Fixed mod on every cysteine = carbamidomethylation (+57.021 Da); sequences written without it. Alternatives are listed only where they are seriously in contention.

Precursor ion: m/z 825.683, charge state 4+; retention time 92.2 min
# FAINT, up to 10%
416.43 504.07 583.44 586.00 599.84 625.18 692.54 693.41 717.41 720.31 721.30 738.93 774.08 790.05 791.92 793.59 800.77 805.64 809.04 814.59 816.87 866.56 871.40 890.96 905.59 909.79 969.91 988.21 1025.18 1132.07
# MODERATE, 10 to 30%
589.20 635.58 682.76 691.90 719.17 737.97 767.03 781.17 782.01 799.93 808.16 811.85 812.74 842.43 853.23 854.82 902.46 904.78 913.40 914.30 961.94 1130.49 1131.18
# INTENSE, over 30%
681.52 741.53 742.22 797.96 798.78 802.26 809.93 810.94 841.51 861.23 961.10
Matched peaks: 719.17 is y6; 681.52 is y12++; 737.97 is y13++; 809.93 is y15++; 741.53 is b16++; 797.96 is b17++; 841.51 is b18++; 913.40 is b20++; 969.91 is b21++; 861.23 is b19-H2O++; 961.10 is b21-H2O++
Candidate peptides:
- TANEPSAGTQAAVALVLSGSLPSPFTISQTDLR	probable, 90%
Modifications: none
Matched intensity: 41%
Cleavages seen: 6 of 32
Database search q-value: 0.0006
Precursor neutral mass: 3298.703 Da
Residues whose order the peaks leave open: T1-V16, G19-S20, P22-I27, S28-R33

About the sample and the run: The digestion used trypsin. Frag. method: CID. MS2 resolution: low (0.5 m/z tolerance).